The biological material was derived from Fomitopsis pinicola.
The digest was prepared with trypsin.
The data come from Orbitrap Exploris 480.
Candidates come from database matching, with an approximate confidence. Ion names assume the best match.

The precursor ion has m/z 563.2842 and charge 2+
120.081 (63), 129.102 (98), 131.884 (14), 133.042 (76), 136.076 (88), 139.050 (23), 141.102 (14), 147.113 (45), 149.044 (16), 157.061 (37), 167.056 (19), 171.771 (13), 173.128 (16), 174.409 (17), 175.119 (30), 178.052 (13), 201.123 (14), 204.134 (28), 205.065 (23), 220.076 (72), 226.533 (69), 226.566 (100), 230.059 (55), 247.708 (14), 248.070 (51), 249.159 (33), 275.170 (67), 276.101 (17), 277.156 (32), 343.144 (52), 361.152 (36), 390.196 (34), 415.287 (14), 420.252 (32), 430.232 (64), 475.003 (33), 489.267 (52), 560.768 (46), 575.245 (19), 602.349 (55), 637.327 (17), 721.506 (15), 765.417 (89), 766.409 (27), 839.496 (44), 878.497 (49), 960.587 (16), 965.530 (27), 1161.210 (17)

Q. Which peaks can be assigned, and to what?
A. 147.113 y1, 275.170 y3, 390.196 y4, 489.267 y5, 602.349 y6, 765.417 y7, 878.497 y8, 965.530 y9, 248.070 b2, 361.152 b3, 129.102 y1-H2O, 201.123 y2-NH3, 230.059 b2-H2O, 343.144 b3-H2O, 133.042 a1, 220.076 a2, 249.159 internal LY-CO, 277.156 internal LY, 136.076 Y immonium

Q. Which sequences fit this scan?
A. C[Carbamidomethyl]SLYLVDGAK (99%)

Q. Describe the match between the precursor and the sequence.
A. Calculated m/z: 563.2841; error: +0.2 ppm.